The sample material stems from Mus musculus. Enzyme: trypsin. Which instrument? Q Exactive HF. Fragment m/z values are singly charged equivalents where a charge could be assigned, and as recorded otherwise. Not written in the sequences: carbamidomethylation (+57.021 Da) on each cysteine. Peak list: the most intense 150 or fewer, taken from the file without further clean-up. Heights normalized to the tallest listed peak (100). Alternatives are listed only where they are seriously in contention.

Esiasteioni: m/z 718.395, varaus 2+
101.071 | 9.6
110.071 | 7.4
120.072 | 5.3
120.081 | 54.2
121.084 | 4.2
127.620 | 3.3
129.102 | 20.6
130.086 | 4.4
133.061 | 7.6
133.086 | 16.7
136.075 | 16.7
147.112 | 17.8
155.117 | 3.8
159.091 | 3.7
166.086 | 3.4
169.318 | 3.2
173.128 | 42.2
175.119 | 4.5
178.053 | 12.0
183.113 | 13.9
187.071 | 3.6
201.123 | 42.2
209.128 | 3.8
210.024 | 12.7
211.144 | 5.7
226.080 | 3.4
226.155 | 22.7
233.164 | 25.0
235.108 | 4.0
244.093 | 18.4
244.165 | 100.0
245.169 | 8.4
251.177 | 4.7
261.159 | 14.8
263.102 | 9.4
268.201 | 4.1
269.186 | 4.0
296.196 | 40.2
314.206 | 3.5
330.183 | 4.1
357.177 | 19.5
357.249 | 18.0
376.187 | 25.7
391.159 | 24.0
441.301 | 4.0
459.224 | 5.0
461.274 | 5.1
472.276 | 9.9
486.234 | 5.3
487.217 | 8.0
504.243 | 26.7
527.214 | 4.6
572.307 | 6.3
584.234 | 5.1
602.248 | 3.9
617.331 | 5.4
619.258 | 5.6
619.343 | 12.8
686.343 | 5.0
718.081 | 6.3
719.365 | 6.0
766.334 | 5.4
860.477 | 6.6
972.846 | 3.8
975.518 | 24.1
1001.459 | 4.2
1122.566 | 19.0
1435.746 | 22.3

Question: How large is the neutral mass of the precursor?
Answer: Subtract 1.00728 from the m/z and multiply the result by 2: 1434.775 Da.

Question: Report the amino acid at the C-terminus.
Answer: Lysine (K).

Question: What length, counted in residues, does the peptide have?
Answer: Its length is 12 residues.

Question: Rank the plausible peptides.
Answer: LSIFDQLFDIPK
Assignment confidence: high

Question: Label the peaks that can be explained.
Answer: 101.071: immonium Q, 120.081: immonium F, 121.084: immonium F isotope, 129.102: y1-H2O, 130.086: y1-NH3, 147.112: y1, 173.128: a2, 183.113: b2-H2O, 201.123: b2, 211.144: IP internal, 226.155: y2-H2O, 233.164: IF-CO internal, 235.108: FD-CO internal, 244.093: DQ internal, 244.165: y2, 245.169: y2 isotope, 261.159: IF internal, 263.102: FD internal, 296.196: b3-H2O, 314.206: b3, 357.177: DQL internal, 357.249: y3, 376.187: IFD internal, 391.159: FDQ internal, 461.274: b4, 472.276: y4, 504.243: IFDQ internal, 619.343: y5, 686.343: b6-H2O, 860.477: y7, 975.518: y8